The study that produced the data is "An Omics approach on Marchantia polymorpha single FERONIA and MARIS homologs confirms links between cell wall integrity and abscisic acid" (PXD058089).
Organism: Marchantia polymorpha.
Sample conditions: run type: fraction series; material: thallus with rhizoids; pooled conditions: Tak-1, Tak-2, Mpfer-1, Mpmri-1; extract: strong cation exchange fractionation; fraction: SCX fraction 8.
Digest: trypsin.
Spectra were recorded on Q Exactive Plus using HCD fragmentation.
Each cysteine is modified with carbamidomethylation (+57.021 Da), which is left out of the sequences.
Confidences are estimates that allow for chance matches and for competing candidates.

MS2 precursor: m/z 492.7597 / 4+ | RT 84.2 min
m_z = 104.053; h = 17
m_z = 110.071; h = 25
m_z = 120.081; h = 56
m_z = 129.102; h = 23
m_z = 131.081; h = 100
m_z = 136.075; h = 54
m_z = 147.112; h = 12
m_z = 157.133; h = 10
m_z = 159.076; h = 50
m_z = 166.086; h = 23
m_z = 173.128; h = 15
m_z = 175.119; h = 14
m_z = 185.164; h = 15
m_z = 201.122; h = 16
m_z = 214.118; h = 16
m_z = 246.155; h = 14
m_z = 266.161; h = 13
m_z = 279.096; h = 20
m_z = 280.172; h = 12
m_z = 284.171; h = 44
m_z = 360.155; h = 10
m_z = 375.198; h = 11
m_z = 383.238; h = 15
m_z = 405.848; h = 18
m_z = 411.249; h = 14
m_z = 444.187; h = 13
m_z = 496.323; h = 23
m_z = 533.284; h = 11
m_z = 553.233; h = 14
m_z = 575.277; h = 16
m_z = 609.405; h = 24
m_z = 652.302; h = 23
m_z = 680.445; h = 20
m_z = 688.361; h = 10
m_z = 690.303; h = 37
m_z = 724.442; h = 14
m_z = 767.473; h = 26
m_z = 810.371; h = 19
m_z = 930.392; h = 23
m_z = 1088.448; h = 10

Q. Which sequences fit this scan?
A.
  SADAAHSAVYDLSAILVHK (prob. 99%)

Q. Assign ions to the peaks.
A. 110.071 = immonium H; 129.102 = y1-18; 131.081 = a2; 136.075 = immonium Y; 147.112 = y1; 159.076 = b2; 173.128 = internal LS-28; 201.122 = internal LS; 266.161 = y2-18; 279.096 = internal YD; 284.171 = y2; 383.238 = y3; 496.323 = y4; 553.233 = b6; 609.405 = y5; 680.445 = y6; 767.473 = y7; 810.371 = b9

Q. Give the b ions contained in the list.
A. b2, b6 and b9.